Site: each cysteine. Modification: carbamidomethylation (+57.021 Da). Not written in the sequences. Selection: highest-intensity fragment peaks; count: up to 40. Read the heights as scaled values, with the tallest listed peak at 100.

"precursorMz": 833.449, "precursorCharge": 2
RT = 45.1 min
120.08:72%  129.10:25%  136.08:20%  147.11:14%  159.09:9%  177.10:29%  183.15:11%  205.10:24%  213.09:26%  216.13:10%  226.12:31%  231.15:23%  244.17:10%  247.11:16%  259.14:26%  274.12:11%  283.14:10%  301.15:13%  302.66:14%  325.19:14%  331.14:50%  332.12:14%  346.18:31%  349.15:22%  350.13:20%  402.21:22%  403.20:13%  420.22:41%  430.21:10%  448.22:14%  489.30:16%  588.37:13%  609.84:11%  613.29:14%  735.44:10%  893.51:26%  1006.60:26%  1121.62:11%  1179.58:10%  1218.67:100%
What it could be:
#1 GFSGVPDLGTFVQTLK (prob. 99%)
Molecular formula: C77H120N18O23
Calculated mass: 1664.8774 Da
Explained intensity: 63%
Bonds covered: 10 of 15
Precursor neutral mass: 1664.883 Da
Fragment ions:
120.08:72% [imm F]  129.10:25% [y(1)-18]  136.08:20% [?]  147.11:14% [y(1)]  159.09:9% [?]  177.10:29% [a(2)]  183.15:11% [?]  205.10:24% [b(2)]  213.09:26% [int. PD]  216.13:10% [?]  226.12:31% [?]  231.15:23% [?]  244.17:10% [?]  247.11:16% [?]  259.14:26% [?]  274.12:11% [b(3)-18]  283.14:10% [?]  301.15:13% [?]  302.66:14% [?]  325.19:14% [?]  331.14:50% [b(4)-18]  332.12:14% [?]  346.18:31% [?]  349.15:22% [b(4)]  350.13:20% [?]  402.21:22% [?]  403.20:13% [?]  420.22:41% [a(5)]  430.21:10% [b(5)-18]  448.22:14% [b(5)]  489.30:16% [y(4)]  588.37:13% [y(5)]  609.84:11% [y(11)^2+]  613.29:14% [?]  735.44:10% [y(6)]  893.51:26% [y(8)]  1006.60:26% [y(9)]  1121.62:11% [y(10)]  1179.58:10% [?]  1218.67:100% [y(11)]

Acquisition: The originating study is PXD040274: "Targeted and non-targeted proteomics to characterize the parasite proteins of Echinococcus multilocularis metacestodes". The analysed material came from Echinococcus multilocularis. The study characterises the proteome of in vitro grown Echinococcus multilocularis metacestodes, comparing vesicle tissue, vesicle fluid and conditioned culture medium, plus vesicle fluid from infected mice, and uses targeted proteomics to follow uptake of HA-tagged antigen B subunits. Experimental condition: material: metacestode vesicle tissue; method: nanoLC C18, Q Exactive, data-dependent label-free. Digestion was done with trypsin. For these spectra the fragmentation method was HCD.